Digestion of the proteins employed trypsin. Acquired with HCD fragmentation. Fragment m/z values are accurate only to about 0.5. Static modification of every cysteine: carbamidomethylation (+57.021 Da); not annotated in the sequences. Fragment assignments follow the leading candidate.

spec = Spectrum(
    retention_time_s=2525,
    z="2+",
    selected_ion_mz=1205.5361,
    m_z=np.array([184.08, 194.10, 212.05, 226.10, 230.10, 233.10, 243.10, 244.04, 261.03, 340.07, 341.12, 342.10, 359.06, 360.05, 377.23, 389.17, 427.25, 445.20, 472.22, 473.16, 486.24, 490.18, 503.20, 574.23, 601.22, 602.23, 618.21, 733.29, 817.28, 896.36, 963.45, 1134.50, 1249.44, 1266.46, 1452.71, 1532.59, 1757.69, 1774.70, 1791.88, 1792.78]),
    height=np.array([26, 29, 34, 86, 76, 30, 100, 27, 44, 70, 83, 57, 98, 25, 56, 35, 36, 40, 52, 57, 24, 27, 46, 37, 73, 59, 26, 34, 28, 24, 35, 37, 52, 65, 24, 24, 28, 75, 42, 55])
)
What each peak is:
243.10	y2-H2O
359.06	b3-H2O
230.10	b2
1774.70	b16-H2O or y16-NH3
601.22	b5-H2O or y5-NH3
1266.46	y11
473.16	b4-NH3
377.23	b3
1792.78	b16
472.22	b4-H2O
503.20	y4
261.03	y2
1791.88	y16
963.45	y8
389.17	y3
212.05	b2-H2O
733.29	y6
817.28	y7-NH3
490.18	b4
618.21	y5
486.24	y4-NH3
1452.71	y13
896.36	y16²⁺
ID: QTFLEPQNSVSSEETDDNKQN, very strong
Molecular formula: C98H152N28O43
Precursor error: +0.3 ppm
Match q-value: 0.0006